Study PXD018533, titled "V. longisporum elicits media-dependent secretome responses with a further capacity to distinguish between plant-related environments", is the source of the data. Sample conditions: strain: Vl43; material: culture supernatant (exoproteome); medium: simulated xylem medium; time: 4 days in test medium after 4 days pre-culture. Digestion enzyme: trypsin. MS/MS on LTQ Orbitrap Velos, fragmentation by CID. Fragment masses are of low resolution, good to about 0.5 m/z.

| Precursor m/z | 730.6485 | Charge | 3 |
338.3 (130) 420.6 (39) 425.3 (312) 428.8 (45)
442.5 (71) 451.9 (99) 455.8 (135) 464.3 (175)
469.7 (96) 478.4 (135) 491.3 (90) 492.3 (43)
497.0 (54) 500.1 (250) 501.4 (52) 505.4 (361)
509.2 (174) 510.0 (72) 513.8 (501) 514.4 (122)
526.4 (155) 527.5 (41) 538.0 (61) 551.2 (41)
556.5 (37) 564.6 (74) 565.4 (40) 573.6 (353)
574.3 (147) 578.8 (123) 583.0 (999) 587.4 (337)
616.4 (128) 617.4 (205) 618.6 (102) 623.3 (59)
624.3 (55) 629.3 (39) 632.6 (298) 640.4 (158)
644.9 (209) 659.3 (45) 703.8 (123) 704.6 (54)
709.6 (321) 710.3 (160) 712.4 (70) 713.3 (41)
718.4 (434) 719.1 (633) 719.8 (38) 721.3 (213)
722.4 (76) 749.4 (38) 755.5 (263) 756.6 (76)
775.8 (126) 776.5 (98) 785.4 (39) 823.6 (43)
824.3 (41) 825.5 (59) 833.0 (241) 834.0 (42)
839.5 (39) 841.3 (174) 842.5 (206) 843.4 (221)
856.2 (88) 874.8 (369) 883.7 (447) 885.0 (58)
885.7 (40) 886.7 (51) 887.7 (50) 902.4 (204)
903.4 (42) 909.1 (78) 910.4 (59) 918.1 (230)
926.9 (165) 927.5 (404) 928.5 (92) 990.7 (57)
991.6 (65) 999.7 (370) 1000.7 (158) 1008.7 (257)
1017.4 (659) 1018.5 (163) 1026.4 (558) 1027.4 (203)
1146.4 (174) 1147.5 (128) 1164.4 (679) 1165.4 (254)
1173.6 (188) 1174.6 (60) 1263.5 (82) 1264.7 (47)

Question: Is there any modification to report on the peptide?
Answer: Yes. Modification entry: oxidation on M13.

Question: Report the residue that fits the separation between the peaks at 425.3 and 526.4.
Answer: The distance between the peaks is 101.1, which fits the residue mass of threonine (T), 101.0.

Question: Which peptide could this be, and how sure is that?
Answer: ANAHQGNYAVFDM(+15.99)DNTSYR (almost certain)

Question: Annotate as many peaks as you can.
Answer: 338.3 [y2]; 425.3 [y3]; 526.4 [y4]; 640.4 [y5]; 755.5 [y6]; 902.4 [y7]; 451.9 [y7^2]; 1017.4 [y8]; 1164.4 [y9]; 583.0 [y9^2]; 1263.5 [y10]; 632.6 [y10^2]; 749.4 [y12^2]; 856.2 [b8]; 428.8 [b8^2]; 464.3 [b9^2]; 1026.4 [b10]; 513.8 [b10^2]; 1173.6 [b11]; 587.4 [b11^2]; 644.9 [b12^2]; 718.4 [b13^2]; 775.8 [b14^2]; 833.0 [b15^2]; 883.7 [b16^2]; 926.9 [b17^2]; 1008.7 [b18^2]; 839.5 [b8-17]; 709.6 [b13-18^2]; 918.1 [b17-18^2]; 509.2 [y4-17 or y8^2]; 527.5 [y4 iso1]; 756.6 [y6 iso1]; 903.4 [y7 iso1]; 1018.5 [y8 iso1]; 1027.4 [b10 iso1]; 1165.4 [y9 iso1]; 1174.6 [b11 iso1]; 1264.7 [y10 iso1]

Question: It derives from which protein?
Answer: Phosphorylcholine phosphatase (BN1708_003066, A0A0G4L746), residues 82 to 100; the same sequence is also encoded elsewhere (other genes: 4).

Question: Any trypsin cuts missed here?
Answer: No missed sites.

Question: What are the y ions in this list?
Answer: y2, y3, y4, y5, y6, y7, y8, y9, y10 and y12.